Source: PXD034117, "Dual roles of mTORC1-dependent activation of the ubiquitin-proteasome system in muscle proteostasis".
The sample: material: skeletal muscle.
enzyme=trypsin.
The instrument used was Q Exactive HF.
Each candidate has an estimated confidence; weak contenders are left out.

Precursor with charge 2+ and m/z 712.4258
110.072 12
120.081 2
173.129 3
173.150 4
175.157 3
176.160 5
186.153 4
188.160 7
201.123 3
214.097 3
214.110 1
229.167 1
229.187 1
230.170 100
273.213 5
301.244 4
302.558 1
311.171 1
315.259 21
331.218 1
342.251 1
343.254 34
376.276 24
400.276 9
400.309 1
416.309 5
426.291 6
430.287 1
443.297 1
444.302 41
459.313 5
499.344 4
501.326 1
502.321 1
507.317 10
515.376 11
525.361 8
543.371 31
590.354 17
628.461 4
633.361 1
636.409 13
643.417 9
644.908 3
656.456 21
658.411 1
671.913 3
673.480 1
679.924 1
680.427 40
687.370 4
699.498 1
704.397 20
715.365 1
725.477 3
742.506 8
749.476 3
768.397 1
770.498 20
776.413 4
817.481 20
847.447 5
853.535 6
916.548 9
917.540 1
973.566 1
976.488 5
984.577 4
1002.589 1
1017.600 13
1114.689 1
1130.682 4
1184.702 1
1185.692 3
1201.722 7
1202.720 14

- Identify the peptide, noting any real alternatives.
  (+229.16)-LTVLNM(+15.99)MK(+229.16)
Est. probability: 0.99
Other candidates: none close

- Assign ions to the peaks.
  {"376.276": "y1", "507.317": "y2", "768.397": "y4", "343.254": "b1", "444.302": "b2", "543.371": "b3", "656.456": "b4", "770.498": "b5", "917.540": "b6", "590.354": "y3-64", "704.397": "y4-64", "817.481": "y5-64", "916.548": "y6-64", "1017.600": "y7-64", "426.291": "b2-18", "525.361": "b3-18", "853.535": "b6-64", "984.577": "b7-64", "315.259": "a1", "416.309": "a2", "515.376": "a3", "628.461": "a4", "742.506": "a5", "680.427": "precursor-64^2", "230.170": "whole tag"}

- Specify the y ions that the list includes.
  y1, y2 and y4.